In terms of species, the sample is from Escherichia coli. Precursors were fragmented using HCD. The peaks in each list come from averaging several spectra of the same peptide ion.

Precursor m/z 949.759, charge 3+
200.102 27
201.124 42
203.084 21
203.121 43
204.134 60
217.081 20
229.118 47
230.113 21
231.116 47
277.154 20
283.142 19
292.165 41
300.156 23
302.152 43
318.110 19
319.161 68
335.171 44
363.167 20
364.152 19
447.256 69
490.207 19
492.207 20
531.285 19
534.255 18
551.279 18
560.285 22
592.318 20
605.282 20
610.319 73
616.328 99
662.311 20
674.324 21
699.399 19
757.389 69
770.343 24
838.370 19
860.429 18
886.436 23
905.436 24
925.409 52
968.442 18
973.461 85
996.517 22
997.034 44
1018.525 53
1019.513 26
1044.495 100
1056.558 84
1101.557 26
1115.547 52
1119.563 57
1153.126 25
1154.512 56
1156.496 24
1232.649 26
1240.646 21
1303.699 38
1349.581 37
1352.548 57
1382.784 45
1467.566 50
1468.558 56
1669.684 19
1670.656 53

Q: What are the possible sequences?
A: AAGYELGKDITLAMDC[Phospho]AASEFYKDGK
ID confidence: confident, 99%

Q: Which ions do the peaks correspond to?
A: 200.102 = b3+ | 201.124 = int. DI-CO | 203.084 = int. AM | 204.134 = y2+ | 217.081 = int. SE | 229.118 = int. DI | 230.113 = int. AAS | 292.165 = int. YK | 300.156 = int. ELG | 318.110 = int. AMD | 319.161 = y3+ | 335.171 = a4+ | 363.167 = b4+ | 364.152 = int. SEF | 447.256 = y4+ | 492.207 = b5+ | 551.279 = b11-H2O++ | 560.285 = b11++ | 592.318 = y5-H2O+ | 605.282 = b6+ | 610.319 = y5+ | 662.311 = b7+ | 757.389 = y6+ | 886.436 = y7+ | 905.436 = b9+ | 973.461 = y8+ | 1018.525 = b10+ | 1019.513 = b10+ isotope | 1044.495 = y9+ | 1101.557 = b11-H2O+ | 1115.547 = y10+ | 1119.563 = b11+ | 1232.649 = b12+ | 1303.699 = b13+